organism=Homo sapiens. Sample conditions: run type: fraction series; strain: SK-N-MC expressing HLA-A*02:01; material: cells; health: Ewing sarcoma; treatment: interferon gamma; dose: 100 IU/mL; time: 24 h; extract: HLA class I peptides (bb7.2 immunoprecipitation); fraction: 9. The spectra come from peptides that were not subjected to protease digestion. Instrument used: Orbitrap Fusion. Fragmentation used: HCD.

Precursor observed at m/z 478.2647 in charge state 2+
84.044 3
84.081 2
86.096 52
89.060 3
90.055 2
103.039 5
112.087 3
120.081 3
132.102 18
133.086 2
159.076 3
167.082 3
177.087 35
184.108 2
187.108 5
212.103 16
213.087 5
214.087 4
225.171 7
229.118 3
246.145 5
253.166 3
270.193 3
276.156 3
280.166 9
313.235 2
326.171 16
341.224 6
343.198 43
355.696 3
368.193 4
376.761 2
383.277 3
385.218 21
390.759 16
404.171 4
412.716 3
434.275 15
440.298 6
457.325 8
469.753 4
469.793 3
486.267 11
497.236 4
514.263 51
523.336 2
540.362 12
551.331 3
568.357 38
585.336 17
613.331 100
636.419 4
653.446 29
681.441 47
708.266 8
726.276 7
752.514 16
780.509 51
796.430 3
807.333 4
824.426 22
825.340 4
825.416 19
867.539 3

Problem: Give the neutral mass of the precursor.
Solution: 954.515 Da, obtained as 2 × (m/z − 1.00728).

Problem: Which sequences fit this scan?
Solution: RLDEVPNL (confidence 0.99)

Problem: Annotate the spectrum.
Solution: immonium E-H2O (84.04); immonium L/I (86.10); immonium R-NH3 (112.09); y1 (132.10); PN-CO internal (184.11); PN internal (212.10); y2-NH3 (229.12); y2 (246.15); b2-NH3 (253.17); b2 (270.19); y3-NH3 (326.17); y3 (343.20); b6²⁺ (355.70); b3-NH3 (368.19); b3 (385.22); b7²⁺ (412.72); precursor-NH3²⁺ (469.75); a4 (486.27); b4-NH3 (497.24); b4 (514.26); a5 (585.34); b5 (613.33); a7 (796.43); b7 (824.43)

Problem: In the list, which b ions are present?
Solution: b2, b3, b4, b5, b6 and b7.